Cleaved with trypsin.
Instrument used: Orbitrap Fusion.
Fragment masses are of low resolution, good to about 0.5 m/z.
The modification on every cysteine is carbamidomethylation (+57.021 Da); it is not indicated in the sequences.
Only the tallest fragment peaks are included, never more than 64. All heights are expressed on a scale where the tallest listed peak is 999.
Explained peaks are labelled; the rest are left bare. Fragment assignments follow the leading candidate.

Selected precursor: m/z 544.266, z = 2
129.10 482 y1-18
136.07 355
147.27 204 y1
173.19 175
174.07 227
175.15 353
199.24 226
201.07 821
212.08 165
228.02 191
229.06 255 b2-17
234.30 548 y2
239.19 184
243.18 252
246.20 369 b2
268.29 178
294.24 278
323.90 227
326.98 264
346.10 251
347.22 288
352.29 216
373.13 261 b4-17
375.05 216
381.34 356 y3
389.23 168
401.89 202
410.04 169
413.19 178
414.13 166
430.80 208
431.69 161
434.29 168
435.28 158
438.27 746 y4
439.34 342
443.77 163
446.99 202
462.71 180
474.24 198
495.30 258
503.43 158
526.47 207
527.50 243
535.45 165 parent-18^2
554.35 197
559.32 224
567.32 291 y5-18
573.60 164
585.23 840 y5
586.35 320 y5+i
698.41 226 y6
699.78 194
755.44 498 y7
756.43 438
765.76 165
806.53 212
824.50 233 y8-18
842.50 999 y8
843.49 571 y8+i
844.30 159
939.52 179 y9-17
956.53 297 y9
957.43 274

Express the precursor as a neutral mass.
Evaluating 2 × (m/z − 1.00728) gives 1086.517 Da.

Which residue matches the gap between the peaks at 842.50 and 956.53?
The spacing comes out at 114.03. That corresponds to asparagine (N), residue mass 114.04.

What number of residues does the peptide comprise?
Its length is 10 residues.

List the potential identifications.
MNSGLFGFSK
How sure: secure, 99%
Competing matches: none

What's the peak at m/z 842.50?
The annotation at m/z 842.50 is y8, which stands for the last 8 residues (SGLFGFSK), charge 1+.

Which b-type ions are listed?
b2.

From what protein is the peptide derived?
Heparanase-like protein 1 (At5g07830, Q9FF10), residues 121 to 130 (shared; other genes: 2).